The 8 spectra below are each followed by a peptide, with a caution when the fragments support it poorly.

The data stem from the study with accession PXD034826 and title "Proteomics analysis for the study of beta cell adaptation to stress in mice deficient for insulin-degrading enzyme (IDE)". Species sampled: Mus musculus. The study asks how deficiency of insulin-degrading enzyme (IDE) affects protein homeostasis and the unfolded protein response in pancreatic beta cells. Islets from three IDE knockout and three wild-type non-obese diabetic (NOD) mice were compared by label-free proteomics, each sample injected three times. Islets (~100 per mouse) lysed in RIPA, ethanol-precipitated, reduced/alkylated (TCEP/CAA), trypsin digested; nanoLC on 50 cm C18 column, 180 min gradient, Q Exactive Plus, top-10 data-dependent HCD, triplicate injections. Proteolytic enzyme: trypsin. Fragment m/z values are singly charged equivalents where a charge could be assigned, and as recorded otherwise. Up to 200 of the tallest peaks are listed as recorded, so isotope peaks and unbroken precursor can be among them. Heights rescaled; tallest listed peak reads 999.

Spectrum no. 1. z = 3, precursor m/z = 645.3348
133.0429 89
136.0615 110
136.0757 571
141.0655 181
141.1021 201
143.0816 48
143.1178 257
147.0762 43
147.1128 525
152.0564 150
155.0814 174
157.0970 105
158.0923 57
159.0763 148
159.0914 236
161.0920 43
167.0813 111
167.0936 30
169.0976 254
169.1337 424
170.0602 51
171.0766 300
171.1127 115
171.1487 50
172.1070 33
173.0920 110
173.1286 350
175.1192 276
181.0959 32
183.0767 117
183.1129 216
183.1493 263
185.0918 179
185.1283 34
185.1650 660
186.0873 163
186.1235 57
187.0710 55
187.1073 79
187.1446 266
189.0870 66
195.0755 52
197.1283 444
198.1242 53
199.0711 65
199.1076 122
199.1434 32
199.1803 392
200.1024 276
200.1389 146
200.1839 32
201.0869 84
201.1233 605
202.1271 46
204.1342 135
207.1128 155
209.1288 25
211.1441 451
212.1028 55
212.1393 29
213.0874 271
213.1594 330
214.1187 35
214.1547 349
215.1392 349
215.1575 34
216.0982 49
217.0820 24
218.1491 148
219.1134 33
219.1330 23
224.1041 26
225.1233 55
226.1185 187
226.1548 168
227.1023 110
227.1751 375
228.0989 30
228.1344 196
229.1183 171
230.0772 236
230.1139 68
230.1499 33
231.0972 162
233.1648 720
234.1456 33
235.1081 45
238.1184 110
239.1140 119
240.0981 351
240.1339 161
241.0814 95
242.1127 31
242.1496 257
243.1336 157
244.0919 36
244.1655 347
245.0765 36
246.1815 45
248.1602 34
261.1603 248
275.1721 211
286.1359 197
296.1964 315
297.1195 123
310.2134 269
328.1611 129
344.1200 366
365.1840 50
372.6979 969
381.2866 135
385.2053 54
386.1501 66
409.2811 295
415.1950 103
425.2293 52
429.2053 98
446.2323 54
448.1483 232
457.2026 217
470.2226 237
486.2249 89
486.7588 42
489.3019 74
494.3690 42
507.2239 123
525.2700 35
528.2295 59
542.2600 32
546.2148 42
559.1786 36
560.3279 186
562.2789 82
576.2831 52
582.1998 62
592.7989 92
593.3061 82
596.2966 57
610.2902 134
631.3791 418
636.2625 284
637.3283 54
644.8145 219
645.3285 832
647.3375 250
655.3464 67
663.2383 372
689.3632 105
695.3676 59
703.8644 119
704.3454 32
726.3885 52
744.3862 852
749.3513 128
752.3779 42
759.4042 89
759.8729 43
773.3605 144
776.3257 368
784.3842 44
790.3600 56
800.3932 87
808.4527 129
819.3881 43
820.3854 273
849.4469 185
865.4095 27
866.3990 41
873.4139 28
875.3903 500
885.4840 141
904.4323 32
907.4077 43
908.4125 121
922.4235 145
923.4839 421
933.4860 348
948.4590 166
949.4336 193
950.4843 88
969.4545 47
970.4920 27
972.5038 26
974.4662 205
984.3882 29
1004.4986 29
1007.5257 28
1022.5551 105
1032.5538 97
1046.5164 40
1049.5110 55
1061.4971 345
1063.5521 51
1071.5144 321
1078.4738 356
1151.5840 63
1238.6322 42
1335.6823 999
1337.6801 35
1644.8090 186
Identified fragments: immonium Y at 136.08, y1 at 147.11, a2 at 173.13, b2-18 at 183.11, b2 at 201.12, b2+i at 202.13, a3 at 244.17, y5 at 695.37, y12^2 at 703.86, y6 at 808.45, y7 at 923.48, y8 at 1022.56, y9 at 1151.58, y10 at 1238.63, y11 at 1335.68, y14-18 at 1644.81
Interpretation: ISAQQAPSEVDLEQYKK
Confidence: 0.90
Measured neutral mass: 1932.983 Da
Order taken from the database: I1-S2, A3-Q5, E13-K16

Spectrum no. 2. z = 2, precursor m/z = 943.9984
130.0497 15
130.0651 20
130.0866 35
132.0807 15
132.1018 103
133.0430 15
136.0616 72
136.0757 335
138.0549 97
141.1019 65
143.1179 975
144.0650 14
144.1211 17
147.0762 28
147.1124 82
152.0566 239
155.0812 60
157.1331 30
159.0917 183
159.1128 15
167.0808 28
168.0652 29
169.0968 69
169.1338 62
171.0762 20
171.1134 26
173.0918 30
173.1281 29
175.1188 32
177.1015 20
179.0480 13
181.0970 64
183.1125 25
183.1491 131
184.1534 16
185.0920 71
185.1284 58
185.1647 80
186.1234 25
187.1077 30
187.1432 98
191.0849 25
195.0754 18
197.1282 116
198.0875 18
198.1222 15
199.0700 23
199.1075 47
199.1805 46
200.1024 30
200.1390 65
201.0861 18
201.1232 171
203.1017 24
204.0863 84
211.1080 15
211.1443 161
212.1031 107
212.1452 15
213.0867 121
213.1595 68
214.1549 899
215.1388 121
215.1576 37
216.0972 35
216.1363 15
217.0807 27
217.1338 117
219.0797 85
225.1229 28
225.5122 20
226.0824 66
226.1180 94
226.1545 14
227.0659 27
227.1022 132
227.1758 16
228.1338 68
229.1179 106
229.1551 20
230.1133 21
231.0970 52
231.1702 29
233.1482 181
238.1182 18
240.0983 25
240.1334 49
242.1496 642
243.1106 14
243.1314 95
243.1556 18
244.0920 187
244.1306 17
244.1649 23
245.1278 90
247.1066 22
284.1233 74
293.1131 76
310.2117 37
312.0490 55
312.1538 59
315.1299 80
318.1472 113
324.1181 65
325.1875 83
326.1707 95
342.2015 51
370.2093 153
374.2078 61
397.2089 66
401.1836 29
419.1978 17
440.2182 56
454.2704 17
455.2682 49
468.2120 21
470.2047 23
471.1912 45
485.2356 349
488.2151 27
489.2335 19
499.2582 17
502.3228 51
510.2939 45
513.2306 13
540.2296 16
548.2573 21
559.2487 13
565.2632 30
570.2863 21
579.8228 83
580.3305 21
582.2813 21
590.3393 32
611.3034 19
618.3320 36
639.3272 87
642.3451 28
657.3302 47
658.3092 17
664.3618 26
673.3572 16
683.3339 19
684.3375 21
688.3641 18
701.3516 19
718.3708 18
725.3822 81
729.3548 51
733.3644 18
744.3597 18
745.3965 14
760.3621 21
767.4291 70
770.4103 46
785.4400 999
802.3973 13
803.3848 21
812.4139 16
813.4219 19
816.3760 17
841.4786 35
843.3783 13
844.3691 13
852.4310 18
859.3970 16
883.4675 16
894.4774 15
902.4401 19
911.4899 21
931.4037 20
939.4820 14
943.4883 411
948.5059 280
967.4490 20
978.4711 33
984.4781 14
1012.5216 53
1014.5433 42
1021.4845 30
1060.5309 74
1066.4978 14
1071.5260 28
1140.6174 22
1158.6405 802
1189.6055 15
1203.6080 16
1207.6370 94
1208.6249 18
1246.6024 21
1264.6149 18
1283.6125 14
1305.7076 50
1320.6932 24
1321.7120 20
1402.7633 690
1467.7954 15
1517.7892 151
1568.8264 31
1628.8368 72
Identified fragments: y1-17 at 130.09, immonium Y at 136.08, a1 at 143.12, a1+i at 144.12, y1 at 147.11, internal PG at 155.08, b1 at 171.11, internal PL-28 at 183.15, internal PL-28+i at 184.15, internal DP-28 at 185.09, internal LL-28 at 199.18, internal AQ at 200.10, internal PL at 211.14, internal PL+i at 212.15, internal DP at 213.09, a2 at 214.15, internal EL-28 at 215.14, a2+i at 215.16, internal QD-28 at 216.10, internal PF-28 at 217.13, internal EL-18 at 225.12, internal LL at 227.18, b2 at 242.15, internal EL at 243.13, b2+i at 243.16, internal QD at 244.09, internal PF at 245.13, internal PGE at 284.12, internal AQD at 315.13, internal YPG at 318.15, b3 at 370.21, internal PLY at 374.21, internal PGEL at 397.21, internal PFPL at 455.27, b4-17 at 468.21, b4 at 485.24, internal QDPF at 488.22, y4 at 502.32, internal PGELL at 510.29, b5-17 at 565.26, y10^2 at 579.82, internal PFPLY at 618.33, b6 at 729.35, y7-18 at 767.43, y7 at 785.44, y8 at 948.51, y10 at 1158.64, y11 at 1305.71, y12 at 1402.76, y13 at 1517.79
Interpretation: (+57.02)-LAQDPFPLYPGELLEK
Confidence: 0.70
Measured neutral mass: 1885.982 Da

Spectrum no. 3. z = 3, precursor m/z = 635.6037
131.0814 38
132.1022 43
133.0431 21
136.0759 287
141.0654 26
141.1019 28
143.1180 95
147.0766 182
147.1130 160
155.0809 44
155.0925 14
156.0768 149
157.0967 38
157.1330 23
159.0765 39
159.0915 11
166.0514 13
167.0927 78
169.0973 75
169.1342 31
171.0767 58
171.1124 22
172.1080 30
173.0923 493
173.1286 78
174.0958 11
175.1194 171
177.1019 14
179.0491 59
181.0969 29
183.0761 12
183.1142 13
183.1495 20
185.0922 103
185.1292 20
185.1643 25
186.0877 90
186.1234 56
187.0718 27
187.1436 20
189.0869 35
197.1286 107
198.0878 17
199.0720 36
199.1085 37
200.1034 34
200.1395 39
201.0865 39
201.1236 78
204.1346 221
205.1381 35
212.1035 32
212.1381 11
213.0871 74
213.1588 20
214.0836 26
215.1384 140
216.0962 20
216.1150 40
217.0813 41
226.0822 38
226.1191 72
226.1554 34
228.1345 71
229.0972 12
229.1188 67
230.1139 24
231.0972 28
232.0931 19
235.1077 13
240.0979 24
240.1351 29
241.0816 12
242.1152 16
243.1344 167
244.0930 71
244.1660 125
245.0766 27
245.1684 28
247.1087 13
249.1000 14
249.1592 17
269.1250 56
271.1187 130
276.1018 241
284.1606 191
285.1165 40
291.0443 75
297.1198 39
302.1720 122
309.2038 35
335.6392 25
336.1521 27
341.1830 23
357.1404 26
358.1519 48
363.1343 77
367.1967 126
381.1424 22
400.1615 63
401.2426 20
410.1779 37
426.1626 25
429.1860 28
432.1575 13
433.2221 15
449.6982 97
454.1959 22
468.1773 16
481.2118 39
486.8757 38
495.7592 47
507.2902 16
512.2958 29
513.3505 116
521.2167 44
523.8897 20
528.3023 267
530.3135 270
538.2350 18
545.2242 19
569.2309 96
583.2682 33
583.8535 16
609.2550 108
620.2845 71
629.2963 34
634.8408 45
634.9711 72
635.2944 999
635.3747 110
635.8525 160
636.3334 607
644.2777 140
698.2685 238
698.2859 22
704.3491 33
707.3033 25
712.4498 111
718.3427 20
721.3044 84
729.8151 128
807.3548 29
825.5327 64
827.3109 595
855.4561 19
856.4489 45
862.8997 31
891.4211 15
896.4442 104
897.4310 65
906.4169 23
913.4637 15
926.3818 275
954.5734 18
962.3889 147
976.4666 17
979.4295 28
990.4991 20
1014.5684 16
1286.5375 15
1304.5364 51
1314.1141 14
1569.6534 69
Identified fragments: immonium C(cam) at 133.04, immonium Y at 136.08, y2-18 at 155.08, y2 at 173.09, y2+i at 174.10, internal AGS-18 at 198.09, internal AGS at 216.10, b4^2 at 285.12, y3 at 336.15, internal GSHQ at 410.18, internal HQY at 429.19, y9-18^2 at 481.21, b8^2 at 545.22, b4 at 569.23, b10^2 at 609.26, b5 at 698.27, b12^2 at 721.30, b6 at 827.31, b7 at 926.38, y9 at 979.43, b11 at 1304.54, b13 at 1569.65
Interpretation: RDC(+57.02)HEEVYAGSHQYPG
Confidence: 0.99
Measured neutral mass: 1903.789 Da
Order taken from the database: R1-H4, A9-G10, P15-G16

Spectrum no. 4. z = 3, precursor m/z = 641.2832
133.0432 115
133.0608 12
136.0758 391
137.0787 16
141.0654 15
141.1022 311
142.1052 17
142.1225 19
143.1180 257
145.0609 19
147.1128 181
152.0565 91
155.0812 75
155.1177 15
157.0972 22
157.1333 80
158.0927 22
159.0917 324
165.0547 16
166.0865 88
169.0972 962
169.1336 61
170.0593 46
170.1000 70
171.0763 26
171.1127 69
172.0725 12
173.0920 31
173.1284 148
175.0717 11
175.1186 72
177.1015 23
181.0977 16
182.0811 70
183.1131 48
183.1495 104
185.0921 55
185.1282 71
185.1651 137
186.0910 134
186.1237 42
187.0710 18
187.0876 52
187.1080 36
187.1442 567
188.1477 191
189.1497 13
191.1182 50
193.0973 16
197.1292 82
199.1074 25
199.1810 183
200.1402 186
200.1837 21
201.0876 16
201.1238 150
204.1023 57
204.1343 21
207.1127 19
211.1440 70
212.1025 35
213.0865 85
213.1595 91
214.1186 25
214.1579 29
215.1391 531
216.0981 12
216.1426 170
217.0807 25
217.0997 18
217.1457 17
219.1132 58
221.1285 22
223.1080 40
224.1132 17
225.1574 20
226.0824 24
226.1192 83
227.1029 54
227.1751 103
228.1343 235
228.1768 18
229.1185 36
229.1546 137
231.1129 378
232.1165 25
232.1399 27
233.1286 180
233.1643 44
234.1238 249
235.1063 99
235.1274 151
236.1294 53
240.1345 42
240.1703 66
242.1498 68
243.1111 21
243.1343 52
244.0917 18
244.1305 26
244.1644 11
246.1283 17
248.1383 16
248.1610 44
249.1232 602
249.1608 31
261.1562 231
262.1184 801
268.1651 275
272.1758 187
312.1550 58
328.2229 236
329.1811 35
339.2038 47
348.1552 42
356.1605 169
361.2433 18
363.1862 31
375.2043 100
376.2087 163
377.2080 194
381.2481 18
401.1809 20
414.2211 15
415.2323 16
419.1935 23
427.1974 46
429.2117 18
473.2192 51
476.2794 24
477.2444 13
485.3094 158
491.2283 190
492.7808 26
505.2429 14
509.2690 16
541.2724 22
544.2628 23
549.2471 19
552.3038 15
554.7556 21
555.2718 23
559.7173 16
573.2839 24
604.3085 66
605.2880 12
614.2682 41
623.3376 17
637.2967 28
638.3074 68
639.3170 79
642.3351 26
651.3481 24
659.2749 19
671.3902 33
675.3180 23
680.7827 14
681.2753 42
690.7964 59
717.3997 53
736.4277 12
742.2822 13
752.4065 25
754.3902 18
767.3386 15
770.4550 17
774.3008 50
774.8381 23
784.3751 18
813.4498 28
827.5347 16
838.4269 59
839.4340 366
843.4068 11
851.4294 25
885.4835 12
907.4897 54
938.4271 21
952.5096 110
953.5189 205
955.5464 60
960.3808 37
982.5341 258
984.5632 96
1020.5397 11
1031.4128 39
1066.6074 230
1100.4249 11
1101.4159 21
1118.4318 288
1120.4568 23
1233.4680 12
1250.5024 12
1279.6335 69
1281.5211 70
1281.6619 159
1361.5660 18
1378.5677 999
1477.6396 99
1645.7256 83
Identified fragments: immonium Y at 136.08, immonium Y+i at 137.08, y1 at 147.11, immonium W at 159.09, y2-17 at 244.13, a2 at 249.12, y2 at 261.16, internal PAV at 268.17, internal PYS at 348.16, b3-18 at 356.16, internal FPAV at 415.23, internal PYSA at 419.19, b4-18 at 427.20, y14^3 at 549.25, y5 at 637.30, y11-18^2 at 680.78, y11-17^2 at 681.28, internal PYSAWD(+21.98) at 742.28, y6 at 774.30, y13^2 at 774.84, y7 at 960.38, y8 at 1031.41, y9-18 at 1100.42, y9-17 at 1101.42, y10 at 1281.52, y11 at 1378.57, y12 at 1477.64, y14 at 1645.73
Interpretation: EFPAVPYSAWDFNDNK with a sodium ion in place of a proton (+21.982 Da); the site is not settled
Confidence: 0.90
Measured neutral mass: 1920.828 Da

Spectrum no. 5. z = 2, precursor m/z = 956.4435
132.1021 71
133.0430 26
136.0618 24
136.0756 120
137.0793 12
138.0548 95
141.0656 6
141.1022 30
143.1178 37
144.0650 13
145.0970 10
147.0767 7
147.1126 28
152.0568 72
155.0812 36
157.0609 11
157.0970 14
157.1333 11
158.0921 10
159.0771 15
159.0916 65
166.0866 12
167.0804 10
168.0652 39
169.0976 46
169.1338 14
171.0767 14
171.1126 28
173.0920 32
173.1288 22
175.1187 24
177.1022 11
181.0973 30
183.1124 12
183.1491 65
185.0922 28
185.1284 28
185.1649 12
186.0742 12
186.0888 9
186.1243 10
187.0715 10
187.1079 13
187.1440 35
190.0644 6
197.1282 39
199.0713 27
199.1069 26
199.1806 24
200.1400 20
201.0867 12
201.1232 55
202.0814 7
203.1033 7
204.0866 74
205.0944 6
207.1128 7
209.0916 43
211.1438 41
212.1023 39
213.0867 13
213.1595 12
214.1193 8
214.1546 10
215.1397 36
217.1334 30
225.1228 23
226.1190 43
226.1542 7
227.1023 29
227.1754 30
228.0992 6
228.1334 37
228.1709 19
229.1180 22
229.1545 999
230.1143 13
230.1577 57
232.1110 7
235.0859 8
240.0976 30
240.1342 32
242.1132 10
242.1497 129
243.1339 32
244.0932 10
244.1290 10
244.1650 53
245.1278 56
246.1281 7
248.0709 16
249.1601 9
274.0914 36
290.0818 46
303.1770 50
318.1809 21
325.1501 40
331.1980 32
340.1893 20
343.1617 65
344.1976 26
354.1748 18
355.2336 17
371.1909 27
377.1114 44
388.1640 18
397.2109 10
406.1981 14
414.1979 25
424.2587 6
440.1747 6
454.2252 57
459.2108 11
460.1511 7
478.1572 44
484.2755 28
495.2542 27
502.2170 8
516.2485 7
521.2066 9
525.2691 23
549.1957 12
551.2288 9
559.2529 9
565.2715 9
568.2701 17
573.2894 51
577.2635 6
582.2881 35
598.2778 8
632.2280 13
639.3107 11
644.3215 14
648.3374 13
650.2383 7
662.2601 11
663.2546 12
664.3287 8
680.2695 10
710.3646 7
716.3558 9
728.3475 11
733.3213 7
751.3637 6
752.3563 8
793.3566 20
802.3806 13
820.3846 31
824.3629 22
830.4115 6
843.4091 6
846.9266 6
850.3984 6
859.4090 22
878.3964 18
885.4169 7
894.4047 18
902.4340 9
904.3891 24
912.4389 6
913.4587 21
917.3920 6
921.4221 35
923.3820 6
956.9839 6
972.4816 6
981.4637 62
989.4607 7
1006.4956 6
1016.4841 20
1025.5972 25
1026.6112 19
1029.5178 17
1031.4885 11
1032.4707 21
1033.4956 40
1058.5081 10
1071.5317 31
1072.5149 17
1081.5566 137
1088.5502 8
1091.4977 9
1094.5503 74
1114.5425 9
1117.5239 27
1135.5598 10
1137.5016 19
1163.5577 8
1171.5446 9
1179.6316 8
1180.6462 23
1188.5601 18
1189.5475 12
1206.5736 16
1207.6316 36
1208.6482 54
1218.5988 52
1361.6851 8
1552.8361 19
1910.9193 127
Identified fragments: y1 at 132.10, immonium C(cam) at 133.04, immonium Y at 136.08, immonium Y+i at 137.08, y2-18 at 211.14, a2 at 214.15, b2-17 at 225.12, y2 at 229.15, y2+i at 230.16, b2 at 242.15, y3-18 at 340.19, b3 at 355.23, internal QLE at 371.19, internal SC(+57.02)E at 377.11, internal C(+57.02)NL at 388.16, internal LEY at 406.20, internal TSC(+57.02)E at 478.16, b4 at 484.28, internal YC(+57.02)NL at 551.23, y8 at 878.40, b7-17 at 904.39, b7 at 921.42, b8-18 at 1016.48, b9-18 at 1117.52, b10-18 at 1188.56, b10-17 at 1189.55, b10 at 1206.57
Interpretation: LQLEYC(+57.02)NLTATSC(+57.02)EPL
Confidence: 0.99
Measured neutral mass: 1910.872 Da
Order taken from the database: L1-Q2, Y5-N7, T9-A10, T11-E14

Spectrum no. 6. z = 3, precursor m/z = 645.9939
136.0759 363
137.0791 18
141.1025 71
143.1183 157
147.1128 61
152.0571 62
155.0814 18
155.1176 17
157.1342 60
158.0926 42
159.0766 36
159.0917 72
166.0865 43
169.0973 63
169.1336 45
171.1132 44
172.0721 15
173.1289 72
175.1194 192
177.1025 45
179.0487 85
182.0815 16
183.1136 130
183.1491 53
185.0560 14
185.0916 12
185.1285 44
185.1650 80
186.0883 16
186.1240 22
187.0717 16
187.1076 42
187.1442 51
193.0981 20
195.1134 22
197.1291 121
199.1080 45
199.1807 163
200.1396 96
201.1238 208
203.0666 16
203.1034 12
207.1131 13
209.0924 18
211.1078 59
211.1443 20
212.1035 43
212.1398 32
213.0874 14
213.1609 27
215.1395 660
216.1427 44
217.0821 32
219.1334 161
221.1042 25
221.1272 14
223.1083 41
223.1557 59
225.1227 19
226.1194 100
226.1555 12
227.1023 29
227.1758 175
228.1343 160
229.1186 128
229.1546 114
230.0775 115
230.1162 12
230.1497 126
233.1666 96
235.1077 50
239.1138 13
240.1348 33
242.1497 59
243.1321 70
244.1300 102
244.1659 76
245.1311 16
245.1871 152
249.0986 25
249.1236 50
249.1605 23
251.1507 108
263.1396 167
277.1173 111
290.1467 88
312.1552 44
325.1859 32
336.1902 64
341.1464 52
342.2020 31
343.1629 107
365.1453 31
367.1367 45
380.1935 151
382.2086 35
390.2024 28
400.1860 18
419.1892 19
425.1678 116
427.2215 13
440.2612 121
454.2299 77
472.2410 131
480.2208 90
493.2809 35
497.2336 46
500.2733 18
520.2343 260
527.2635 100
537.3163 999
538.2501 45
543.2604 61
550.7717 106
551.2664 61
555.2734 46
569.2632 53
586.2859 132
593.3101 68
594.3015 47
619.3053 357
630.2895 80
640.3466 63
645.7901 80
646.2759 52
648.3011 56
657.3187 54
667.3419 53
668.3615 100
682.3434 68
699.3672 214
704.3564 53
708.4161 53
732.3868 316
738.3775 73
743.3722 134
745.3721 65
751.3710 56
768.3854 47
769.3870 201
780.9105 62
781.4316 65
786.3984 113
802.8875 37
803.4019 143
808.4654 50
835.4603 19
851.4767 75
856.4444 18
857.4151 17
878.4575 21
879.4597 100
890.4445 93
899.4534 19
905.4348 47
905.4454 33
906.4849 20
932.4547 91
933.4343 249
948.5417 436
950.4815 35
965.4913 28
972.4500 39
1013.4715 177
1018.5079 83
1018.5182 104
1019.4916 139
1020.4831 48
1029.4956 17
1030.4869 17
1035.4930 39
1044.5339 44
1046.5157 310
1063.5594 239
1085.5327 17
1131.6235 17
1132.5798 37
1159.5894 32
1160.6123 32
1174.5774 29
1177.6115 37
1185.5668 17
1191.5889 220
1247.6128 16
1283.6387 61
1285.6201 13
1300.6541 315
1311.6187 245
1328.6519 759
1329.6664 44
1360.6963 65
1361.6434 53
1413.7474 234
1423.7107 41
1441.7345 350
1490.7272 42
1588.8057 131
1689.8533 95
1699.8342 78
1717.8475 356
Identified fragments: y1-17 at 158.09, y1 at 175.12, b2-17 at 209.09, b2 at 226.12, y2 at 290.15, y3 at 419.19, b4-17 at 425.17, y4 at 520.23, b5-17 at 538.25, b5 at 555.27, y5 at 619.31, b6 at 668.36, y6 at 732.39, y12-18^2 at 738.38, b8-18 at 878.46, y7 at 879.46, b10-18 at 1185.57
Interpretation: QPTDIILDC(+57.02)FLVTEDR via the M+1 peak
Confidence: 0.90
Measured neutral mass: 1934.960 Da (M+1 peak)
Order taken from the database: Q1-P2, T3-I5, L7-C9

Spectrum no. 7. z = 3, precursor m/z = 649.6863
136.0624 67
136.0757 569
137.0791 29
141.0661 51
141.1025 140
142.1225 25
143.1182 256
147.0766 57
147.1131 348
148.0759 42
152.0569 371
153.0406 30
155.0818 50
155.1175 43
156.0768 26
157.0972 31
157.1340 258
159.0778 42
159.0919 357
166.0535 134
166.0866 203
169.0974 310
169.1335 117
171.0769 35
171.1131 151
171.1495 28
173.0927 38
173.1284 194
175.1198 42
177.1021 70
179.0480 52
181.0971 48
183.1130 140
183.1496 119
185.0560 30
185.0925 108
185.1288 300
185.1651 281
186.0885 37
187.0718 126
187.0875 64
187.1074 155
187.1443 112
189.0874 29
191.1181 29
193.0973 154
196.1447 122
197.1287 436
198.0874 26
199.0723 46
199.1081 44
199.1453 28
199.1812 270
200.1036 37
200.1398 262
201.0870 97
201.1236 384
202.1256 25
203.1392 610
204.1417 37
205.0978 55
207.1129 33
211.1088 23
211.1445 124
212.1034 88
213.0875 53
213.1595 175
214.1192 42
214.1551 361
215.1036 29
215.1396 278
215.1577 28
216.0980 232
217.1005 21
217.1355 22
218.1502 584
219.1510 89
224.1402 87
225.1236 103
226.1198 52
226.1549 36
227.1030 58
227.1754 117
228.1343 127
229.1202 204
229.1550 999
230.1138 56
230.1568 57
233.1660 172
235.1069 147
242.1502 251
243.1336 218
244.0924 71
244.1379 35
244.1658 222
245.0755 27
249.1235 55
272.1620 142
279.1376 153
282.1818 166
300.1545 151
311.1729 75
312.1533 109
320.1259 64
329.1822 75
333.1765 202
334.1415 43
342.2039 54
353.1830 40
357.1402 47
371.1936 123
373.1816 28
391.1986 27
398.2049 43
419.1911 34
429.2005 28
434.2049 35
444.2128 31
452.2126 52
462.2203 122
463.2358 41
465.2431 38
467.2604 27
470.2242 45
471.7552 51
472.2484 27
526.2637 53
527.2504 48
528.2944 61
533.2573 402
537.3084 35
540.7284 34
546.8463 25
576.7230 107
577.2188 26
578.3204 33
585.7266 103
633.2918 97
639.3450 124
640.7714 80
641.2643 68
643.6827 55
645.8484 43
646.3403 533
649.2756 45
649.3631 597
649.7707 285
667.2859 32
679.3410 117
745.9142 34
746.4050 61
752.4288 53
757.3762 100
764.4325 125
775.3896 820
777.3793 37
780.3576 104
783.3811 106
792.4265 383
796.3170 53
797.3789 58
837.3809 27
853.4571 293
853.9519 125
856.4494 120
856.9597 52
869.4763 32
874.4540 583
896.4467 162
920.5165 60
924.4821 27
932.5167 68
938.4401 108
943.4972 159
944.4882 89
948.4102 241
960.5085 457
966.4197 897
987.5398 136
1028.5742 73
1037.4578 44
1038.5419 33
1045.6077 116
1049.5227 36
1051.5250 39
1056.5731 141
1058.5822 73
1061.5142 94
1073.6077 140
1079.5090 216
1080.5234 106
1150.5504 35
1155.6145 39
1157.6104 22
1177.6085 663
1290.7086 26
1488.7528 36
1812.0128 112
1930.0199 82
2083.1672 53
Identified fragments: -
Interpretation: no confident match
Measured neutral mass: 1946.037 Da

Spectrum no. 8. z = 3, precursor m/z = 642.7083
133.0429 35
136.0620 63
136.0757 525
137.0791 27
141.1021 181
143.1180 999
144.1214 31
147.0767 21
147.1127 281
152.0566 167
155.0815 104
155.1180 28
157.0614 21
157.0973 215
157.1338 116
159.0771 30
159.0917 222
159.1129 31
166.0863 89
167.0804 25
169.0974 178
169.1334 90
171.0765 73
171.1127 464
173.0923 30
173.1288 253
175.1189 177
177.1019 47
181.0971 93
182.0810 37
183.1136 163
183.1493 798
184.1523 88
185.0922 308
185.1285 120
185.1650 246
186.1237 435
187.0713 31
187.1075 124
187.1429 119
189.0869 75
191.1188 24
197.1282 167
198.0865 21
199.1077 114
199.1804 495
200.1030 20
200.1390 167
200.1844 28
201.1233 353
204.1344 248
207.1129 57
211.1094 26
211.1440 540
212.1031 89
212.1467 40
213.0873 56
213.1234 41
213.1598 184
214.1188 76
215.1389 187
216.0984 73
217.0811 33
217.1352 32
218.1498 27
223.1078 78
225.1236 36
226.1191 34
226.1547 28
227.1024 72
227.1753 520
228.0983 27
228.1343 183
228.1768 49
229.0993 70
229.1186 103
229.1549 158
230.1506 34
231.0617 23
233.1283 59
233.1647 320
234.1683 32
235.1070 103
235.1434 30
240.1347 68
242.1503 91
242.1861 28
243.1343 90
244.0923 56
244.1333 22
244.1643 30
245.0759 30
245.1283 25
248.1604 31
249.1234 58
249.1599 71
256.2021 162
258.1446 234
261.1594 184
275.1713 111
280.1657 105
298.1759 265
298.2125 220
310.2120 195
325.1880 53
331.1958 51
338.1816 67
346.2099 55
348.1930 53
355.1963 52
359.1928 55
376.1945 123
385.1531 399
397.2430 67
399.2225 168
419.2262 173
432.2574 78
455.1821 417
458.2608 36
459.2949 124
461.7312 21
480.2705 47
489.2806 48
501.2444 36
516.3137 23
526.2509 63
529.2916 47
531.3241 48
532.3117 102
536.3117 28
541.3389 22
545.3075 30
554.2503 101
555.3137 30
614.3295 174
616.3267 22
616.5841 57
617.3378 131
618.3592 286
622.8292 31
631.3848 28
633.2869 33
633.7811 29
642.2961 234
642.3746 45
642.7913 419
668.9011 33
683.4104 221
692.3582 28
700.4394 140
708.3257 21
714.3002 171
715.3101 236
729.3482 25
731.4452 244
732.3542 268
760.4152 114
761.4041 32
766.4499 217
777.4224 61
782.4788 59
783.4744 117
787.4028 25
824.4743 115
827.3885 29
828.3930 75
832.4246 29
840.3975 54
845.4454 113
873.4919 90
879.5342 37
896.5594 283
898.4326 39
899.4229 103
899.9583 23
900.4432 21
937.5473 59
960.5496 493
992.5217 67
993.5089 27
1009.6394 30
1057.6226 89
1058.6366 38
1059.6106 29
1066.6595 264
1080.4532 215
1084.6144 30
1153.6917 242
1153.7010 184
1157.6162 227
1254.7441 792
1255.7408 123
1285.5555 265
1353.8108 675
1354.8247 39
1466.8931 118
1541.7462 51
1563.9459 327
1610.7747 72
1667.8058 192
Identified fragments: y1 at 147.11, a2 at 173.13, b2-18 at 183.11, b2 at 201.12, y2-17 at 258.14, y2 at 275.17, y4 at 531.32, y5 at 618.36, precursor^3 at 642.37
Interpretation: LSVDLTAPLGVLQSKQQK via the M+1 peak
Confidence: 0.25
Measured neutral mass: 1925.103 Da (M+1 peak)